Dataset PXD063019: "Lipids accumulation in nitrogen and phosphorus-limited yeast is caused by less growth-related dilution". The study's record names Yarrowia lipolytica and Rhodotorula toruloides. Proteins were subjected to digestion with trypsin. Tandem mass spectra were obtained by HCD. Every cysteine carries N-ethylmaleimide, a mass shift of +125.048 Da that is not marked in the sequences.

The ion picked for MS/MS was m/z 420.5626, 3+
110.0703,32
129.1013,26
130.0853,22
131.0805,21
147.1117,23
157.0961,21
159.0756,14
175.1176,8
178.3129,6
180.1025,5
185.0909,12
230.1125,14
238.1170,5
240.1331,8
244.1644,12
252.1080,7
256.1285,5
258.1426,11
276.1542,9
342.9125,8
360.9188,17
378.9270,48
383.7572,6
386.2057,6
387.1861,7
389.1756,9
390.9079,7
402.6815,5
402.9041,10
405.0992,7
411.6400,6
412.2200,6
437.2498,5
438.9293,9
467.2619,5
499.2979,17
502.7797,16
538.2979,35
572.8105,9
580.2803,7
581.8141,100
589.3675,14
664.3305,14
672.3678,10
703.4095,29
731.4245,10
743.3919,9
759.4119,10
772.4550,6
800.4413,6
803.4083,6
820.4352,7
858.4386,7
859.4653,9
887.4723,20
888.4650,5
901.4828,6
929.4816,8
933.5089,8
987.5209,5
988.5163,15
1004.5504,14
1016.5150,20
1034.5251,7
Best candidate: PSAALRPYQEK
How sure: 0.99
Close rivals: none close
Modifications: none | Error: -0.8 ppm | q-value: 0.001
Explained peaks: {"129.1013": "y1-H2O+", "130.0853": "y1-NH3+", "131.0805": "int SA-CO", "147.1117": "y1+", "157.0961": "a2+", "159.0756": "int SA", "185.0909": "b2+", "230.1125": "int SAA", "238.1170": "b3-H2O+", "256.1285": "b3+", "258.1426": "y2-H2O+", "276.1542": "y2+", "386.2057": "y3-H2O+", "387.1861": "y3-NH3+", "467.2619": "y7++", "502.7797": "y8++", "538.2979": "y9++", "572.8105": "y10-H2O++", "581.8141": "y10++", "664.3305": "y5+", "803.4083": "y6-NH3+", "820.4352": "y6+", "933.5089": "y7+", "987.5209": "y8-NH3+", "1004.5504": "y8+"}